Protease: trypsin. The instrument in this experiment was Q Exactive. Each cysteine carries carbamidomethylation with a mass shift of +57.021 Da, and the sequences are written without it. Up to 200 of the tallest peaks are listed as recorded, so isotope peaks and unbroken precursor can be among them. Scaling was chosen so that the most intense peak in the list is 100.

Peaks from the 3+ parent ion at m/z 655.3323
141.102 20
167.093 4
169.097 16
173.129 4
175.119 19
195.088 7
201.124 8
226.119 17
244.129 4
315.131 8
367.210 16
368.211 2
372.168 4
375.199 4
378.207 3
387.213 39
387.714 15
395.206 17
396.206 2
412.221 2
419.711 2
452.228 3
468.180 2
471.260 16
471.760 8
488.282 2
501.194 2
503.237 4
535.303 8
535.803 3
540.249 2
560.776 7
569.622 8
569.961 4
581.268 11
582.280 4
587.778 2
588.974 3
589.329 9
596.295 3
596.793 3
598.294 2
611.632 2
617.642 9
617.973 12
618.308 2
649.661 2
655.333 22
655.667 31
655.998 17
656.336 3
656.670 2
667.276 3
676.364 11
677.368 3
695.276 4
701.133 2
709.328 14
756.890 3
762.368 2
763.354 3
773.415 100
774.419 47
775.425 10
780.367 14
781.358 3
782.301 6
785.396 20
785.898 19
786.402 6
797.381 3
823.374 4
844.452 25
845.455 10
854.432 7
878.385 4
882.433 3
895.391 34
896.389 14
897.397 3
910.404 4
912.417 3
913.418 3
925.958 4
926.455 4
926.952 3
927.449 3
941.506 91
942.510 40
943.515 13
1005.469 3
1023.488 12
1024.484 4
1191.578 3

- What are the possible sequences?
  ISGHGEQADKPAPSTIAER (prob. 0.99)

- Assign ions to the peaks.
    175.119 y1 +R
  375.199 y3 +AE
  488.282 y4 +I
  589.329 y5 +T
  676.364 y6 +S
  773.415 y7 +P
  387.213 y7++
  844.452 y8 +A
  941.506 y9 +P
  471.260 y9++
  535.303 y10++ +K
  756.890 y14++
  785.396 y15++ +G
  569.622 y16+++ +H
  882.433 y17++ +G
  925.958 y18++ +S
  617.642 y18+++
  201.124 b2 +IS
  395.206 b4 +GH
  452.228 b5 +G
  581.268 b6 +E
  709.328 b7 +Q
  780.367 b8 +A
  895.391 b9 +D
  1023.488 b10 +K
  560.776 b11++ +P
  1191.578 b12 +A
  596.295 b12++
  378.207 y7-H2O++
  1005.469 b10-H2O
  503.237 b10-H2O++
  587.778 b12-NH3++
  173.129 a2
  367.210 a4
  649.661 p-NH3+++
  655.333 p+++
  141.102 PA-CO internal
  167.093 GH-CO internal
  169.097 PA internal
  195.088 GH internal
  244.129 DK internal
  315.131 GEQ internal
  412.221 ADKP internal
  368.211 a4 isotope
  387.714 y7++ isotope
  396.206 b4 isotope
  471.760 y9++ isotope
  535.803 y10++ isotope
  569.961 y16+++ isotope
  596.793 b12++ isotope
  617.973 y18+++ isotope
  618.308 y18+++ 2nd isotope
  655.667 p+++ isotope
  655.998 p+++ 2nd isotope
  656.336 p+++ 3rd isotope
  677.368 y6 isotope
  774.419 y7 isotope
  775.425 y7 2nd isotope
  785.898 y15++ isotope
  786.402 y15++ 2nd isotope
  845.455 y8 isotope
  896.389 b9 isotope
  897.397 b9 2nd isotope
  926.455 y18++ isotope
  926.952 y18++ 2nd isotope
  927.449 y18++ 3rd isotope
  942.510 y9 isotope
  943.515 y9 2nd isotope
  1024.484 b10 isotope